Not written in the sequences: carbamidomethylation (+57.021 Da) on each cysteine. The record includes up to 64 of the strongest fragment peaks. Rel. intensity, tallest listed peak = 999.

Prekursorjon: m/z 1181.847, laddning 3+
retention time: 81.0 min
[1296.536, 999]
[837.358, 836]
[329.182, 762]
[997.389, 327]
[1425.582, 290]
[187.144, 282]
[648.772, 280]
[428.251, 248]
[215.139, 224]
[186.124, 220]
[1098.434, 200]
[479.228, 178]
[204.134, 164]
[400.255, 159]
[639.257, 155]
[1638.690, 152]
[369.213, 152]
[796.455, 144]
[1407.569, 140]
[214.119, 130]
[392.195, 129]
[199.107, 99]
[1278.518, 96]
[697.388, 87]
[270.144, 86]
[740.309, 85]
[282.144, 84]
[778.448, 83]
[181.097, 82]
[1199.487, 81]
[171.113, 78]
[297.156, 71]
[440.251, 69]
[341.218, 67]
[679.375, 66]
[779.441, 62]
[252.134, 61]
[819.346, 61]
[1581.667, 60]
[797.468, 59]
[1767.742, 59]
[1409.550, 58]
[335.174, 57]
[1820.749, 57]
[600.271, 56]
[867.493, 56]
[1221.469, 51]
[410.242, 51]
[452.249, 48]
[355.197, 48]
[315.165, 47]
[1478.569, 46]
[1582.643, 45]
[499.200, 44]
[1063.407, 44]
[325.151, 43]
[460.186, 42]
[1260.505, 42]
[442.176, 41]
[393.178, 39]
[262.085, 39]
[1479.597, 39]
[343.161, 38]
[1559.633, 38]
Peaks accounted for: 204.134 y2; 335.174 y3; 392.195 y4; 479.228 y5; 639.257 y6; 740.309 y7; 837.358 y8; 997.389 y9; 499.200 y9^2+; 1098.434 y10; 1199.487 y11; 1296.536 y12; 648.772 y12^2+; 1425.582 y13; 1581.667 y15; 1638.690 y16; 1767.742 y17; 215.139 b2; 329.182 b3; 428.251 b4; 697.388 b7; 796.455 b8; 867.493 b9; 186.124 y2-H2O; 819.346 y8-H2O; 1278.518 y12-H2O; 1407.569 y13-H2O; 1820.749 y18-H2O; 410.242 b4-H2O; 679.375 b7-H2O; 778.448 b8-H2O; 187.144 a2; 400.255 a4; 171.113 int(AV); 181.097 int(PT-H2O); 199.107 int(PT); 214.119 int(NV); 252.134 int(PTA-H2O); 262.085 int(TC); 270.144 int(PTA); 343.161 int(EGGV); 369.213 int(VPTA); 440.251 int(PTAVA); 460.186 int(PTTC)
Potential peptides:
* TINVPTAVACSSCEGTGAEGGVEPTTCPTCSGMGK: secure, 99%
PTMs: only the fixed ones | Formula: C140H231N41O56S5 | Calculated monoisotopic mass: 3542.5092 Da | Matched intensity: 88% | Bond coverage: 21 of 34 | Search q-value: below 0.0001 | From protein: Chaperone protein DnaJ (dnaJ, Q5LWJ5) | Location: 144-178 | Species: Ruegeria pomeroyi | Residues the ladder does not order: T1-I2, P5-A7, C10-A18, G21-V22, G34-K35

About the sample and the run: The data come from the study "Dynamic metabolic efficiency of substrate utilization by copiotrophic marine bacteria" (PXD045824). The study's record names Alteromonas macleodii and Ruegeria pomeroyi DSS-3. The protease used was trypsin. For these measurements the instrument was Orbitrap Fusion.